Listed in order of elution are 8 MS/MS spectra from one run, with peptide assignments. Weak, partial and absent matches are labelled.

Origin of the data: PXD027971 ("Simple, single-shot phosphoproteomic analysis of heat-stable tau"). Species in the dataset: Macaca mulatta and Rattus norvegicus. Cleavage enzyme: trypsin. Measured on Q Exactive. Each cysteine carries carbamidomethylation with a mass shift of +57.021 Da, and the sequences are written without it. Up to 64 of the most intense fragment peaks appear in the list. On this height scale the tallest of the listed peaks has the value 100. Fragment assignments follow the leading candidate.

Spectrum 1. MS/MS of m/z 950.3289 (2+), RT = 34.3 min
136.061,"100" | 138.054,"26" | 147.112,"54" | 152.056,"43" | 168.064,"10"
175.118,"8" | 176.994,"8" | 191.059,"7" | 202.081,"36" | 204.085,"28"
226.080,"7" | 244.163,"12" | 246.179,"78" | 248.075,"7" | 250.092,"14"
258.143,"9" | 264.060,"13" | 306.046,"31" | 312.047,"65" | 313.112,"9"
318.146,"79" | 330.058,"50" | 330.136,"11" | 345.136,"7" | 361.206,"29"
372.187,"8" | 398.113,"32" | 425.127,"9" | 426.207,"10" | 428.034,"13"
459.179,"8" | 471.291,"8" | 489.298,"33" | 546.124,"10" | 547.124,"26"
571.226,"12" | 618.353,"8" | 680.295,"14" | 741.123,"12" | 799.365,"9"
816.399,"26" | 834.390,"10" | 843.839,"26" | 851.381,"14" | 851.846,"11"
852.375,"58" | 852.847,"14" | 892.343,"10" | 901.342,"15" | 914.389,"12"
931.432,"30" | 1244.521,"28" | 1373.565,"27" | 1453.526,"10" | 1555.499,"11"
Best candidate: not identified

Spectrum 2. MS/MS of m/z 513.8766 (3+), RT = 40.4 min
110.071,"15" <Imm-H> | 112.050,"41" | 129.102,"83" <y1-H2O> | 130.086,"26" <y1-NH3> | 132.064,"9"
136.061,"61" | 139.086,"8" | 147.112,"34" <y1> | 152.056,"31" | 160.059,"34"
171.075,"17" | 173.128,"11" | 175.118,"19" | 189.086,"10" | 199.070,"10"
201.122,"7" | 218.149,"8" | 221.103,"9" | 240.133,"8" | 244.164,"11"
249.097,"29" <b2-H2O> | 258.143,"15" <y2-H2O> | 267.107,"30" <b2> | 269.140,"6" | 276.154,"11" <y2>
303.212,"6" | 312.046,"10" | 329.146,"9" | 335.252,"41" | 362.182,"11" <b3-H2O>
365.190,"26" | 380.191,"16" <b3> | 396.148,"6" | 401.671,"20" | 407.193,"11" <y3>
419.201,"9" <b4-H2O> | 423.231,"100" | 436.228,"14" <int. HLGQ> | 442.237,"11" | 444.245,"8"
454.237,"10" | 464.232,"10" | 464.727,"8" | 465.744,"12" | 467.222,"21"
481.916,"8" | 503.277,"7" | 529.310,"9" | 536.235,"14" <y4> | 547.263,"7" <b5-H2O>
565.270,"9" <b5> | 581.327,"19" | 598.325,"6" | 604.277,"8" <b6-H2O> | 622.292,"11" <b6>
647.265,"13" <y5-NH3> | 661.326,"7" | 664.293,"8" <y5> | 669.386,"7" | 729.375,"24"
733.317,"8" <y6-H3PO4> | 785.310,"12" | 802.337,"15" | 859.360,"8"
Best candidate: EHLGQGSS[Phospho]QEMEK (confidence 60%) / EHLGQGS[Phospho]SQEMEK (confidence 35%)

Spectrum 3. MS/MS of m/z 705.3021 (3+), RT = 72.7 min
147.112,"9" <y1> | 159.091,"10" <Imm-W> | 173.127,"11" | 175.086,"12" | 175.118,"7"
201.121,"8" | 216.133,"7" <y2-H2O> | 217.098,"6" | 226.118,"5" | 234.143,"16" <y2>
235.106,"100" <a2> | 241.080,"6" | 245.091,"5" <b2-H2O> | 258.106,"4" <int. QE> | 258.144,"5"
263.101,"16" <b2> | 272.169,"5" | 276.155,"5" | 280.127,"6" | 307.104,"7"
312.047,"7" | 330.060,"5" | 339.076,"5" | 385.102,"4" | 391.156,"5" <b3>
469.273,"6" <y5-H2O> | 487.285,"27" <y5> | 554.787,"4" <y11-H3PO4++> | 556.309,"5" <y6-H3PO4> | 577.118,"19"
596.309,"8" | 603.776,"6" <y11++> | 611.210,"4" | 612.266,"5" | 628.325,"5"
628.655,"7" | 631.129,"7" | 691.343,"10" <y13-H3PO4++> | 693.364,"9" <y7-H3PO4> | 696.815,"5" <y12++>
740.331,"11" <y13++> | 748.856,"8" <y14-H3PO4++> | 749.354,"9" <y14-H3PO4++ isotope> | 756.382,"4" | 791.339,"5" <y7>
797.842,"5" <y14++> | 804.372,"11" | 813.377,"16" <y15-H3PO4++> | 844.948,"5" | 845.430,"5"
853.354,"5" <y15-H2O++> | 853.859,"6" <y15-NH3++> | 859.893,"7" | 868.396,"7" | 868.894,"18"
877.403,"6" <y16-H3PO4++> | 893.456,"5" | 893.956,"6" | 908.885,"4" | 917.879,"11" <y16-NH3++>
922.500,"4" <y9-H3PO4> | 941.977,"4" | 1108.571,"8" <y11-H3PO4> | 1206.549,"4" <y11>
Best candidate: DFQEDSWGETKHS[Phospho]PGVSK (confidence 99%)

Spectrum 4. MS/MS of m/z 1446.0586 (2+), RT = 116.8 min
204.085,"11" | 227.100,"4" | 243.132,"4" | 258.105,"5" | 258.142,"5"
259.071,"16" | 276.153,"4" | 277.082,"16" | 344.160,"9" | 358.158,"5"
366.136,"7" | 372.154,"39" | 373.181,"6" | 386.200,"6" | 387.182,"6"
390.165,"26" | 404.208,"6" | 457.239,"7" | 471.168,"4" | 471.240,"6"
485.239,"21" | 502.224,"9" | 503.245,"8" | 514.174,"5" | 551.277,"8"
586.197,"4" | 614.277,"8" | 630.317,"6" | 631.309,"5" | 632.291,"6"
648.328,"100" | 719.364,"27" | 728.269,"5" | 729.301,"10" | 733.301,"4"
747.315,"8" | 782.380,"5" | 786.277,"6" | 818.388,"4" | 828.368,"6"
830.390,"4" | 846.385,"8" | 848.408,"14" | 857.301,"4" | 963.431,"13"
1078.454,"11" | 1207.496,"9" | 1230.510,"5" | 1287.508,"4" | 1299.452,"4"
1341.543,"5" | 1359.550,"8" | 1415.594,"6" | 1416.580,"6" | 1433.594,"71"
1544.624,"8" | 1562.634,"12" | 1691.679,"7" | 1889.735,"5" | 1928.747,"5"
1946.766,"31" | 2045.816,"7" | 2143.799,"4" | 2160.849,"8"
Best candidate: unknown

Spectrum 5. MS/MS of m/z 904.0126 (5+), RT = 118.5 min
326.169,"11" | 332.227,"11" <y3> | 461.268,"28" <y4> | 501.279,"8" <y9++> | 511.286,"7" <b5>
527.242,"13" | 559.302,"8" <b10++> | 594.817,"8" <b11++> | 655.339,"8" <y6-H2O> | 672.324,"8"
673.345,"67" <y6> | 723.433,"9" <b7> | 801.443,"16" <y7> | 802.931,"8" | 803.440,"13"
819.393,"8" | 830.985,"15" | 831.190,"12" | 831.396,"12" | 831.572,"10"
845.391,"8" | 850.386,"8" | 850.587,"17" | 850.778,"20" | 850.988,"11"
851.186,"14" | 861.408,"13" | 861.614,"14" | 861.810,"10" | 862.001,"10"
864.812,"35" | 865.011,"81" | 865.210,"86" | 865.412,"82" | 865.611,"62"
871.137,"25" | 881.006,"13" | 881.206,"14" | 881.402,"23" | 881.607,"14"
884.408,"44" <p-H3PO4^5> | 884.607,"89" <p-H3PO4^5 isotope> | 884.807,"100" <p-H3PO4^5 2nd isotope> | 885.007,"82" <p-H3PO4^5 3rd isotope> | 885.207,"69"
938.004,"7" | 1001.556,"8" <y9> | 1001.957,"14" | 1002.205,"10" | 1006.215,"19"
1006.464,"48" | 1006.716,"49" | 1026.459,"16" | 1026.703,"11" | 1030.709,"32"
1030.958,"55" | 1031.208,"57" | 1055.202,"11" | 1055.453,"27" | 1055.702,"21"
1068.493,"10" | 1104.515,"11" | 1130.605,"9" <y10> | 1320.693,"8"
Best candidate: VAKPDLVHQEAVDKEES[Phospho]YESSGEHES[Phospho]LTMESLKPDEGKK (confidence 10%) / VAKPDLVHQEAVDKEESYES[Phospho]SGEHES[Phospho]LTMESLKPDEGKK (confidence 10%) / VAKPDLVHQEAVDKEES[Phospho]YESSGEHESLT[Phospho]MESLKPDEGKK (confidence 5%) / VAKPDLVHQEAVDKEES[Phospho]YES[Phospho]SGEHESLTMESLKPDEGKK (confidence 5%) / another sequence or form (confidence 70%)

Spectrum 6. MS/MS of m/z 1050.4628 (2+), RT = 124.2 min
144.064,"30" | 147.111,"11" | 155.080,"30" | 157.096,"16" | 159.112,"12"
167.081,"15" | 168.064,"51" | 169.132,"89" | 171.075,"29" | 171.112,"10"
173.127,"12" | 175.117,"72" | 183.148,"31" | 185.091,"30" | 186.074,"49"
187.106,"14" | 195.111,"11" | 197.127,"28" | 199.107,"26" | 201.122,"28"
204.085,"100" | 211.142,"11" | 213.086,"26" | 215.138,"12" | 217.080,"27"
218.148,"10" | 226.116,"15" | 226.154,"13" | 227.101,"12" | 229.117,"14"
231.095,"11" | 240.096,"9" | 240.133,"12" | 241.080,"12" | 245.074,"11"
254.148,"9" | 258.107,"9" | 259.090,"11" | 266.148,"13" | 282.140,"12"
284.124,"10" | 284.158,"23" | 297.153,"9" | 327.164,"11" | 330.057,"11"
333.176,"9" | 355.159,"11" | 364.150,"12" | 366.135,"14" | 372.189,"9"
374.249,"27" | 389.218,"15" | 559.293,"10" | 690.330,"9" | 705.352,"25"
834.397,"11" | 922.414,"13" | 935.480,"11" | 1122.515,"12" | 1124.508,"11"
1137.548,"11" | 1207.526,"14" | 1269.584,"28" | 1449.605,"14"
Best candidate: not identified

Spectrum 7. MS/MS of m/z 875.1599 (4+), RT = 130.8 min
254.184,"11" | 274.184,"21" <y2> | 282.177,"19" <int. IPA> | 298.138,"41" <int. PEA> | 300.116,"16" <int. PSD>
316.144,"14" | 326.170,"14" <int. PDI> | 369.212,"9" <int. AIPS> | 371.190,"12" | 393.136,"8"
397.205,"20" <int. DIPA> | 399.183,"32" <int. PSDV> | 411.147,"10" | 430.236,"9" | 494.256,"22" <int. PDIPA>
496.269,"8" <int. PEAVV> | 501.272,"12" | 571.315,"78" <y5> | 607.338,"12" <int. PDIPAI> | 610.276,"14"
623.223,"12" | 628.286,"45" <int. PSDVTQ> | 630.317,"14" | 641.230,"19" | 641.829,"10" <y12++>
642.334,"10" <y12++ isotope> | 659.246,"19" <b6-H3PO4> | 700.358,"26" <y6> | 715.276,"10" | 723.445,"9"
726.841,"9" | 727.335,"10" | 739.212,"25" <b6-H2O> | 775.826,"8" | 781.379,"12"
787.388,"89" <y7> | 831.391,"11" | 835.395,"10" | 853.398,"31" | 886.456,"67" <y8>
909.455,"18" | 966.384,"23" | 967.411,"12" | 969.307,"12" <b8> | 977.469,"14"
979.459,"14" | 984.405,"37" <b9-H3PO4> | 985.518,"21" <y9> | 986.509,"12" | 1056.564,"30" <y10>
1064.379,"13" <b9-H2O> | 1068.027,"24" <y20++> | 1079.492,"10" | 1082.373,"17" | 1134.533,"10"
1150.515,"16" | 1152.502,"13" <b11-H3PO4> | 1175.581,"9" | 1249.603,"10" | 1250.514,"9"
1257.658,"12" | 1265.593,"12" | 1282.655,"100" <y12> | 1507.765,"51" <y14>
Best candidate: EES[Phospho]TETPDIPAIPSDVTQPQPEAVVSEPAEVR (confidence 40%) / EESTET[Phospho]PDIPAIPSDVTQPQPEAVVSEPAEVR (confidence 30%) / EEST[Phospho]ETPDIPAIPSDVTQPQPEAVVSEPAEVR (confidence 20%)

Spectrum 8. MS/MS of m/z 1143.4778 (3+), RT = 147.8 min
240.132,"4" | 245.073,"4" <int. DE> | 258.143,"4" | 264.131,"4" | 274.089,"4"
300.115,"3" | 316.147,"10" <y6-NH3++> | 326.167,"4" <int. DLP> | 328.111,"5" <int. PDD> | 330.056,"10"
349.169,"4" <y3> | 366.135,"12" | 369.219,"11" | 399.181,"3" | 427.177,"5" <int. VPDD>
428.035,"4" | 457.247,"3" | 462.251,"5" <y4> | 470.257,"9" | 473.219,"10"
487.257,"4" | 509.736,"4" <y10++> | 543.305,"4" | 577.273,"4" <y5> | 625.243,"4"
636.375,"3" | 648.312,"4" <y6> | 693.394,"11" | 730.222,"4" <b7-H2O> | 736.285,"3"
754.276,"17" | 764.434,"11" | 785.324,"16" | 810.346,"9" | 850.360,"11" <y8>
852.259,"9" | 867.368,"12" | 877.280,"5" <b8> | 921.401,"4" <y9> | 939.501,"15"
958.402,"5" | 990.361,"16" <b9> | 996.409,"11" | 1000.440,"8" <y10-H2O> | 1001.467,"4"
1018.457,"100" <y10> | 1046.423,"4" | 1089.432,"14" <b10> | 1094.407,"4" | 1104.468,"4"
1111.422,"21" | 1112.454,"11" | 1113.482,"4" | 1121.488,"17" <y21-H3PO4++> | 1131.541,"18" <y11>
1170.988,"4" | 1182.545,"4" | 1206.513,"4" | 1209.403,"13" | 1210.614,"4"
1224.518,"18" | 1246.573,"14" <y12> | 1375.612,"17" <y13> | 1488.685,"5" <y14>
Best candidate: EAMDDEGELVPDDVS[Phospho]EEIEDLPASDADLDSK (confidence 90%)